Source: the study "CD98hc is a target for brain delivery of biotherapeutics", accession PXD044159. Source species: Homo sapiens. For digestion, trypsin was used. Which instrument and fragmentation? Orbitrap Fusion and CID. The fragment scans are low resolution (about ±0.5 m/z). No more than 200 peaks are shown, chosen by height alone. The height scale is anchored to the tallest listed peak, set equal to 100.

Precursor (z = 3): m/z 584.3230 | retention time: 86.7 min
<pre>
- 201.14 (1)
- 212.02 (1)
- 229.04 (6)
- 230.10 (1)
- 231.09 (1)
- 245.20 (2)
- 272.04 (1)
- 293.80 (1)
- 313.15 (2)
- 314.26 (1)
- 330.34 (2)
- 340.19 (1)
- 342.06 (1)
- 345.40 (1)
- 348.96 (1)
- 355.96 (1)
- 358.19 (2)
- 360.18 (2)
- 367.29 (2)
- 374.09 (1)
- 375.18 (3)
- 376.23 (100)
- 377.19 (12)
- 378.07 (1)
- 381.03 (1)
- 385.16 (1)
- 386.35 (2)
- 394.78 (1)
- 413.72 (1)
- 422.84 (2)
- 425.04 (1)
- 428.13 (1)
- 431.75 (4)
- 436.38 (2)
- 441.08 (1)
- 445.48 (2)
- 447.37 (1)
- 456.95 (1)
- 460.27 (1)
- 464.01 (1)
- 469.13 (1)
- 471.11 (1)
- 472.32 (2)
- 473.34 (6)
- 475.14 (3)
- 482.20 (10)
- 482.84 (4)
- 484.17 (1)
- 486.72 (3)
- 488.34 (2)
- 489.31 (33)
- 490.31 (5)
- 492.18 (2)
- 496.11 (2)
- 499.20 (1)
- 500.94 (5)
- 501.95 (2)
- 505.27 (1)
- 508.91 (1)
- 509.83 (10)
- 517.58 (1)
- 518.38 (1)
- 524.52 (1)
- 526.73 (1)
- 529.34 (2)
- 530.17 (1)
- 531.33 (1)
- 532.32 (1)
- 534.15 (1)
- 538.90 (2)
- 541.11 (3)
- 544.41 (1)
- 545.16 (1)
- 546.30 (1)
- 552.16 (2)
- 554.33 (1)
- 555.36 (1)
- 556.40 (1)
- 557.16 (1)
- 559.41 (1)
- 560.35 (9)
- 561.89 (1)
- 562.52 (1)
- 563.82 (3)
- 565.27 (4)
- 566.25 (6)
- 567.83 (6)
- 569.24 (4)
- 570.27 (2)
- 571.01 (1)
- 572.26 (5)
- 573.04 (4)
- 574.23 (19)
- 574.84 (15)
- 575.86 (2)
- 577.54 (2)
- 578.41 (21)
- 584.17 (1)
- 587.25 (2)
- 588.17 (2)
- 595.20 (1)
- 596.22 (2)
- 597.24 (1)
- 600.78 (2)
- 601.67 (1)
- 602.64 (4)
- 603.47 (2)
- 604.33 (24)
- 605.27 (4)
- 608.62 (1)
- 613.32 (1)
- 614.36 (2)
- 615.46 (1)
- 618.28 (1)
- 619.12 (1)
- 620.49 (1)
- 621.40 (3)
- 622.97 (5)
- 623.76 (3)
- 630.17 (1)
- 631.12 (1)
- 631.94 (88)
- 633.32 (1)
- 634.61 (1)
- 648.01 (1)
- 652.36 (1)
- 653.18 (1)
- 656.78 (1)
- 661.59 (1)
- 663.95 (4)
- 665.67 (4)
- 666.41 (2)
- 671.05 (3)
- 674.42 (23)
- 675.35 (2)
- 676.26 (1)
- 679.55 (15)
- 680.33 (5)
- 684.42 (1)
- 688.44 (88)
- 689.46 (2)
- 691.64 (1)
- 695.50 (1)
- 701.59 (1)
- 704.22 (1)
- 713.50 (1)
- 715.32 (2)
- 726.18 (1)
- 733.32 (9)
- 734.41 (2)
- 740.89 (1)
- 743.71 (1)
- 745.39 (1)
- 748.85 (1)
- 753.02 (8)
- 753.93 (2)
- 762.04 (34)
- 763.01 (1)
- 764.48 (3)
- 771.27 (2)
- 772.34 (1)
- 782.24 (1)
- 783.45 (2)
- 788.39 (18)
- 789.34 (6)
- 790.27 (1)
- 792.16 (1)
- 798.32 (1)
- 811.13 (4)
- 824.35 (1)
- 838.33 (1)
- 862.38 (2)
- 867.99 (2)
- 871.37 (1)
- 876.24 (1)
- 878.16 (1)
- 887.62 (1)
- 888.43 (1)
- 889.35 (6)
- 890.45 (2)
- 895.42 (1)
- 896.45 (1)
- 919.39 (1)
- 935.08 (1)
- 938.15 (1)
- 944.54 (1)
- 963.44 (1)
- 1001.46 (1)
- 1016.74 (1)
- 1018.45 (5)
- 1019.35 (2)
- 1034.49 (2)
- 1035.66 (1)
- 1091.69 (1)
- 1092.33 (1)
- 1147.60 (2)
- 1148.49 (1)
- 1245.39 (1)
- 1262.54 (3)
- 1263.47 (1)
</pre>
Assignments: 229.04 -> b2, 376.23 -> y1, 377.19 -> y1 13C, 431.75 -> y5++, 482.20 -> y6++, 489.31 -> y2, 490.31 -> y2 13C, 509.83 -> b9++, 574.23 -> b10++, 578.41 -> prec-H2O+++, 604.33 -> y3, 605.27 -> y3 13C, 631.94 -> b11++, 663.95 -> y9++, 679.55 -> b12-H2O++, 688.44 -> b12++, 733.32 -> y4, 734.41 -> y4 13C, 762.04 -> y11++, 788.39 -> b7, 789.34 -> b7 13C, 889.35 -> b8, 890.45 -> b8 13C, 1018.45 -> b9, 1019.35 -> b9 13C, 1262.54 -> b11, 1263.47 -> b11 13C
Call: NNPVHLITEEDLK[+229.1629], probability 99%
Modified residues: a TMT 6/10/11-plex tag on K13; Chemical formula: C74[13C]4H128N19[15N]O25; Monoisotopic mass: 1749.9464 Da; Share of listed intensity explained: 62%; Backbone bonds with an ion: 8 of 12; Protein's organism: Homo sapiens; Measured neutral mass: 1749.947 Da